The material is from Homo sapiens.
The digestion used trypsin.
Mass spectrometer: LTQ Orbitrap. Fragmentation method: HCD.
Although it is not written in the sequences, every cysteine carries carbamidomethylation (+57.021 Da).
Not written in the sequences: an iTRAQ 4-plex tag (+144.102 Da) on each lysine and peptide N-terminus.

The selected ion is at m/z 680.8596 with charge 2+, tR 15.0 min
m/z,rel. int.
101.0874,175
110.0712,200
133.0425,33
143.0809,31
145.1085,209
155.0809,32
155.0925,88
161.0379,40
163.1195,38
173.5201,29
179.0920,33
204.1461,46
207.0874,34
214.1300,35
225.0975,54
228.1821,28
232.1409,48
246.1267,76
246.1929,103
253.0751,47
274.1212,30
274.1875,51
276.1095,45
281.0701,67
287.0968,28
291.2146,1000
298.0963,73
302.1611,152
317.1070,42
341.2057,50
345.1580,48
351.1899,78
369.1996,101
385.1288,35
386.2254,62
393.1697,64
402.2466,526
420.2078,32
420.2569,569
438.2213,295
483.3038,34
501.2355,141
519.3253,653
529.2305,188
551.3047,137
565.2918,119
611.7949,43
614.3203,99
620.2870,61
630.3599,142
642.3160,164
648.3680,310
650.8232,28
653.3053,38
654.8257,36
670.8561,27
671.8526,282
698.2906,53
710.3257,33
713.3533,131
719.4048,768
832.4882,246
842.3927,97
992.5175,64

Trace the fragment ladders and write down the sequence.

Precursor (2+) at m/z 680.8596: neutral mass 1359.705 Da.

y ladder as read from the C-terminus, with water plus a proton (19.018) as the base:
y1 291.2146: +272.1968 = K(+144.10)
y2 420.2569: +129.0423 = E
y3 519.3253: +99.0684 = V
y4 648.3680: +129.0427 = E
y5 719.4048: +71.0368 = A
y6 832.4882: +113.0834 = L/I
y7 992.5175: +160.0293 = C(+57.02)
How far from the last y ion to MH+? 368.19 = possibly H + S, after taking off the terminal +144.10

b series, reading in from the N-terminus, initial value a proton (1.007):
b1 232.1409: +231.1336 = S with the terminal +144.10
b2 369.1996: +137.0587 = H
b3 529.2305: +160.0309 = C(+57.02)
b4 642.3160: +113.0855 = L/I
b5 713.3533: +71.0373 = A
b6 842.3927: +129.0394 = E
What is left from the last b ion to MH+ less water: 500.31 = an open gap

The peptide that matches is SHCIAEVEK, with a calculated mass of 1359.706 Da. Note that the steps do not separate L from I.

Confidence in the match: very strong
Fragment ions:
291.2146 → y1
719.4048 → y5
519.3253 → y3
420.2569 → y2
402.2466 → y2-H2O
648.3680 → y4
671.8526 → p-H2O++
832.4882 → y6
145.1085 → intact tag
110.0712 → imm. H
529.2305 → b3
642.3160 → b4
630.3599 → y4-H2O
501.2355 → a3
713.3533 → b5
565.2918 → y8++
369.1996 → b2
614.3203 → a4
842.3927 → b6
351.1899 → b2-H2O
246.1267 → int. CI-CO
298.0963 → int. HC
992.5175 → y7
274.1875 → y1-NH3
341.2057 → a2
345.1580 → int. CIA
232.1409 → b1
204.1461 → a1
133.0425 → imm. C(cam)
274.1212 → int. CI